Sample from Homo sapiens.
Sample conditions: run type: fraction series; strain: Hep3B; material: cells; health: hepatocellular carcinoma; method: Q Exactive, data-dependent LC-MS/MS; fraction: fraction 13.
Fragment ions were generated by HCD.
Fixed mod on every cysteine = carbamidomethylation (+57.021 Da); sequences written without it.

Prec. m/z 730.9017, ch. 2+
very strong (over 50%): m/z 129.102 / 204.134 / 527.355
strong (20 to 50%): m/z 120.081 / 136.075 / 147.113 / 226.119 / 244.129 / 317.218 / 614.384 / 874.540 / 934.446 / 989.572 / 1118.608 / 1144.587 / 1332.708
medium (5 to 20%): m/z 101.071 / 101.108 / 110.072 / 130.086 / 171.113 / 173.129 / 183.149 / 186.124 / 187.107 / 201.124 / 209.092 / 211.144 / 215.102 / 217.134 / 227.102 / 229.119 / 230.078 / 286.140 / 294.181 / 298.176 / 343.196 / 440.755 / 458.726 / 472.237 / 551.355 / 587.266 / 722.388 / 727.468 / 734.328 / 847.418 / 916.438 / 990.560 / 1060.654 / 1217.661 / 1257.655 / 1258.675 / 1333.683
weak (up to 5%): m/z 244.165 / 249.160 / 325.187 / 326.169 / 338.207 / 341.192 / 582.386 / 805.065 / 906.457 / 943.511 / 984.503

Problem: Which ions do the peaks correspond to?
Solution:
147.113	y1 +K
204.134	y2 +G
317.218	y3 +L
527.355	y5 +PL
614.384	y6 +S
727.468	y7 +L
874.540	y8 +F
989.572	y9 +D
1118.608	y10 +E
1217.661	y11 +V
1332.708	y12 +D
244.129	b2 +KD
343.196	b3 +V
472.237	b4 +E
587.266	b5 +D
734.328	b6 +F
847.418	b7 +L
934.446	b8 +S
1144.587	b10 +PL
1257.655	b11 +L
129.102	y1-18
130.086	y1-17
186.124	y2-18
187.107	y2-17
226.119	b2-18
227.102	b2-17
325.187	b3-18
326.169	b3-17
916.438	b8-18
458.726	b8-18(2+)
101.108	a1
906.457	a8
722.388	prec-17(2+)
171.113	internal-LG
173.129	internal-LS-28
183.149	internal-PL-28
201.124	internal-LS
211.144	internal-PL
215.102	internal-DV
229.119	internal-VE
298.176	internal-LSP
120.081	immonium F

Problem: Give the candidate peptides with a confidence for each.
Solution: KDVEDFLSPLLGK (firm, 99%)

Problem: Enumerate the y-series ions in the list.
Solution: y1, y2, y3, y5, y6, y7, y8, y9, y10, y11 and y12.

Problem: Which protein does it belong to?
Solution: Large ribosomal subunit protein mL49 (MRPL49, Q13405), residues 122 to 134.